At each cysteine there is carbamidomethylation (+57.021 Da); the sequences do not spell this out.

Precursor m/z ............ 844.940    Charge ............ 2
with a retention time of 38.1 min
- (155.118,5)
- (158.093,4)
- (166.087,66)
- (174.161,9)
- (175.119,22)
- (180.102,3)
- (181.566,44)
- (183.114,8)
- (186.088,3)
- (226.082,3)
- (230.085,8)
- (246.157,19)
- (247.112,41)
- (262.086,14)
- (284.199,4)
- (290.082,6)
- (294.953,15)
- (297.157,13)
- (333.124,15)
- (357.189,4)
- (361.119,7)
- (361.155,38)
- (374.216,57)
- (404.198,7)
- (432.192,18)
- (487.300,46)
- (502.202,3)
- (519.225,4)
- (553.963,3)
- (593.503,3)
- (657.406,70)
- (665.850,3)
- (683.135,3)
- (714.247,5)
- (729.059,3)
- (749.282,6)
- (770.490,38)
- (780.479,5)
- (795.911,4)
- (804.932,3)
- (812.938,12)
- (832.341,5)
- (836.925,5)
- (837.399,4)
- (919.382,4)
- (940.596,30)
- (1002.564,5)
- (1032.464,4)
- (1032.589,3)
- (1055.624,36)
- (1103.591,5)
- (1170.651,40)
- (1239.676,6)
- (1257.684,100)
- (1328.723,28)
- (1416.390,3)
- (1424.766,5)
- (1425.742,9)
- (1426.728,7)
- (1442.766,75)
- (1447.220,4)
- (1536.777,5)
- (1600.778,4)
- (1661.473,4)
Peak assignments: 1257.68 = y10+ | 1442.77 = y12+ | 657.41 = y5+ | 374.22 = y3+ | 487.30 = y4+ | 247.11 = b2+ | 1170.65 = y9+ | 361.16 = b3+ | 770.49 = y6+ | 1055.62 = y8+ | 940.60 = y7+ | 1328.72 = y11+ | 175.12 = y1+ | 246.16 = y2+ | 432.19 = b4+ | 333.12 = int(M(ox)NA) | 262.09 = int(M(ox)N) | 297.16 = b3-CH4SO+ | 812.94 = precursor-CH4SO++ | 1425.74 = y12-NH3+ | 183.11 = b2-CH4SO+ | 404.20 = a4+ | 749.28 = b7+ | 1239.68 = y10-H2O+ | 1424.77 = y12-H2O+ | 357.19 = y3-NH3+ | 1032.46 = b9+ | 158.09 = y1-NH3+ | 919.38 = b8+ | 519.23 = b5+ | 284.20 = int(K(ac)I) | 186.09 = int(NA) | 502.20 = b5-NH3+
Proposed peptide: VM(ox)NASDDK(ac)IK(ac)IQAR, probable, 90%
PTMs: oxidation on M2, acetylation on K8 and acetylation on K10; Elemental formula: C70H121N21O25S; Matched intensity: 75%; Bond coverage: 12 of 13; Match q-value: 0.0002; Source protein: Mannose-6-phosphate isomerase (PMI40, P29952); Position in protein: 207-220; Organism: Saccharomyces cerevisiae; Stretches of unproven order: V1-M2

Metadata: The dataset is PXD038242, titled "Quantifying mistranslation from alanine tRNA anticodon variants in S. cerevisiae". The sample comes from Saccharomyces cerevisiae. The sample: material: cells; medium: medium lacking leucine and uracil. For digestion, trypsin was used. Recorded with HCD fragmentation (instrument: Orbitrap Eclipse).